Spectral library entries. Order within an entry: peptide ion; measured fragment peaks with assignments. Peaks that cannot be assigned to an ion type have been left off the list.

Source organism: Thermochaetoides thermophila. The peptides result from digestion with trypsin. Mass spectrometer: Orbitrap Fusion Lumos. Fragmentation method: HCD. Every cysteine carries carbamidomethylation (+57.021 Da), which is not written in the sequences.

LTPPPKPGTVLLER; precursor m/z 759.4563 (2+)
187.144 39 <a2>
195.113 83 <internal-PP>
197.129 23 <b2-H2O>
215.139 31 <b2>
226.155 158 <internal-PK>
294.181 33 <b3-H2O>
323.208 122 <internal-PPK>
420.261 66 <internal-PPPK>
442.764 28 <y8²⁺>
506.812 45 <y9²⁺>
530.330 11 <y4>
555.338 82 <y10²⁺>
595.356 13 <y11-NH3²⁺>
603.864 878 <y11²⁺>
643.881 11 <y12-NH3²⁺>
652.390 981 <y12²⁺>
652.891 999 <y12²⁺ M+1>
702.914 46 <y13²⁺>
703.415 57 <y13²⁺ M+1>
750.449 52 <p-H2O²⁺>
750.951 59 <p-H2O²⁺ M+1>
787.464 20 <y7>
867.497 17 <y8-NH3>
884.519 533 <y8>
1012.612 44 <y9>
1092.643 14 <y10-NH3>
1109.665 451 <y10>
1189.699 17 <y11-NH3>
1206.717 320 <y11>
1303.770 69 <y12>
Est. probability: 0.99